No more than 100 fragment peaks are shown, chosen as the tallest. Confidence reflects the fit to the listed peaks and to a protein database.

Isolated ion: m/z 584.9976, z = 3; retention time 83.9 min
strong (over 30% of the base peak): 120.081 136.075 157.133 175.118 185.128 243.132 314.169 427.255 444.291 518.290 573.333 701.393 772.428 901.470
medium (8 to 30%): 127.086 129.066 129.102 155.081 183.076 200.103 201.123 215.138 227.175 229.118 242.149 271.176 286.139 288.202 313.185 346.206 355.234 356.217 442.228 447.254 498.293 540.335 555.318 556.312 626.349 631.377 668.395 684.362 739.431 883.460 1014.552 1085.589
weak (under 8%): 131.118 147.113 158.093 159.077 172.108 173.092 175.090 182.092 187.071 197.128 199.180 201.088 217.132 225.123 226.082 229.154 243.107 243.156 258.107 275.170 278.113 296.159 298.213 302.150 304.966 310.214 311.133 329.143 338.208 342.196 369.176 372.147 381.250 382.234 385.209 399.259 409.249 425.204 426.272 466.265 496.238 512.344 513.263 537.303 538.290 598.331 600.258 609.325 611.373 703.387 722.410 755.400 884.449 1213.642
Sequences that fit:
#1 ALELLQALEAQEGVLR 0.99
Monoisotopic mass: 1751.9781 Da
Error: -4.1 ppm
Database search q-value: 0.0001
Residues the ladder does not order: A1-L2, G13-V14
Peak identities: 157.13 a2, 158.09 y1-NH3, 159.08 EG-CO internal, 172.11 QA-CO internal, 173.09 EA-CO internal, 175.12 y1, 183.08 EA-H2O internal, 185.13 b2, 187.07 EG internal, 199.18 LL-CO internal, 200.10 QA internal, 201.09 EA internal, 215.14 LE-CO internal, 225.12 LE-H2O internal, 227.18 LL internal, 242.15 LQ internal, 243.13 LE internal, 258.11 QE internal, 271.18 y2-NH3, 286.14 EGV internal, 288.20 y2, 296.16 b3-H2O, 311.13 EAQ-H2O internal, 313.19 LQA internal, 314.17 b3, 329.14 EAQ internal, 338.21 LEL-H2O internal, 342.20 y6-H2O++, 355.23 LLQ internal, 356.22 LEL internal, 385.21 ALEA internal, 399.26 a4, 426.27 LLQA internal, 427.26 b4, 442.23 QALE internal, 444.29 y4, 512.34 a5, 540.34 b5, 555.32 y5-H2O, 556.31 y5-NH3, 573.33 y5, 668.40 b6, 684.36 y6-NH3, 701.39 y6, 722.41 b7-NH3, 739.43 b7, 755.40 y7-NH3, 772.43 y7, 883.46 y8-H2O, 884.45 y8-NH3, 901.47 y8, 1014.55 y9, 1085.59 y10, 1213.64 y11
Looks chimeric with: DINQEVYNFLATAGAK/3 at m/z 585.29, with 147.11 y1, 229.12 b2, 275.17 y3, 346.21 y4, 447.25 y5, 518.29 y6, 600.26 b5, 631.38 y7

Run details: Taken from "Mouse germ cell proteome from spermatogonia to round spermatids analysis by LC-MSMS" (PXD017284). The sample material stems from Mus musculus. Conditions of this sample: material: male germ cells; fraction: fraction 3. Proteolysis was carried out with trypsin. Peptides were fragmented with HCD and the spectra were recorded on Q Exactive HF.